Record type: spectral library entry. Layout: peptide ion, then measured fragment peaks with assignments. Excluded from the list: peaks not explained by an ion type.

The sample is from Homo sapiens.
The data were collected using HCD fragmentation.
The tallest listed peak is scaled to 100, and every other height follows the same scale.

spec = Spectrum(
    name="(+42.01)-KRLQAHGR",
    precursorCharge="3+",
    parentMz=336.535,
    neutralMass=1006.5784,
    mass_to_charge=[110.072,112.088,143.118,157.109,158.093,164.111,171.113,175.120,181.109,185.104,195.088,209.104,215.115,220.623,232.141,276.139,284.682,310.188,313.189,327.215,330.859,341.195,352.173,369.200,398.252,410.732,412.304,419.245,440.238,440.300,540.365,551.269,568.364,611.401,622.372,639.395,681.380],
    ab=[56,8,50,4,6,6,11,28,4,58,7,9,9,9,100,6,8,5,6,37,43,5,8,81,11,42,9,75,61,20,12,14,40,39,9,29,13],
    label=["Imm-H","Imm-R-NH3","a1","y1-H2O","y1-NH3","b2^2+","b1","y1","AH-CO internal","y3^2+","HG internal","AH internal","y2-NH3","y4^2+","y2","y5-NH3^2+","b4^2+","b2-NH3","LQA internal","b2","p-NH3^3+","y6^2+","y3-NH3","y3","RLQ internal","y7-NH3^2+","a3","y7^2+","y4","b3","a4","y5-NH3","b4","a5","b5-NH3","b5","y6"]
)
ID confidence: near certain, 99%